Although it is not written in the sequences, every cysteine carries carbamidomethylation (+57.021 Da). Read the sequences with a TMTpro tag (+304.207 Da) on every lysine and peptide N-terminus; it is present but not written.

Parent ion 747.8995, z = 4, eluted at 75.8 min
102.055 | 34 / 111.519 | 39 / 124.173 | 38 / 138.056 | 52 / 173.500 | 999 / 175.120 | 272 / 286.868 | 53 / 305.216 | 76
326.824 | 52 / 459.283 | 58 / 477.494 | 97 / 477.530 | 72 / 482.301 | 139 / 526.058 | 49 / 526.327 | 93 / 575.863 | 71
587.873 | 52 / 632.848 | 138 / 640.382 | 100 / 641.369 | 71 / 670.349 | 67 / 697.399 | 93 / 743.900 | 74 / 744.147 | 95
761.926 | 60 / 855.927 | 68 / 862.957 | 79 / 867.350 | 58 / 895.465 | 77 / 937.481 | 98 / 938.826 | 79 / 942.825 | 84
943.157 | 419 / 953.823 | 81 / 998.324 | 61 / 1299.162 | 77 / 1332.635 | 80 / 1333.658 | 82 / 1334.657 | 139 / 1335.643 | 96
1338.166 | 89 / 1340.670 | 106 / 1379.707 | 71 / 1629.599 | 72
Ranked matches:
- AENKVENESDEGDKIQDR (prob. 99%)
Elemental formula: C106[13C]21H209N29[15N]6O46 | Calculated monoisotopic mass: 2987.5618 Da | Cleavages seen: 9 of 17 | From protein: SWI/SNF complex subunit SMARCC1 (Smarcc1, P97496) | Species: Mus musculus | Stretches of unproven order: A1-K4, E11-D13, K14-D17
Ion assignments:
- 102.055: E immonium
- 175.120: y1
- 305.216: tag ion
- 482.301: y5(2+)
- 526.327: b4(2+)
- 575.863: b5(2+)
- 632.848: y8(2+)
- 640.382: b6(2+)
- 697.399: b7(2+)
- 761.926: b8(2+)
- 862.957: b10(2+)
- 938.826: b17(3+)
- 1379.707: y9

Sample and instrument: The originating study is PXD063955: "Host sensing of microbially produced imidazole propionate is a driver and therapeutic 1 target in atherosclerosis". The biological material was derived from Mus musculus. The study tests whether the microbial metabolite imidazole propionate (ImP) drives atherosclerosis through the imidazoline-1 receptor in myeloid cells. Mouse bone marrow-derived macrophages and embryonic fibroblasts were treated in vitro with or without ImP (10 µM), with or without the receptor antagonist AGN192403, for 3 h, then analysed by proteomics and phosphoproteomics. Digestion: trypsin. Spectra were acquired by HCD fragmentation; the instrument was Orbitrap Fusion.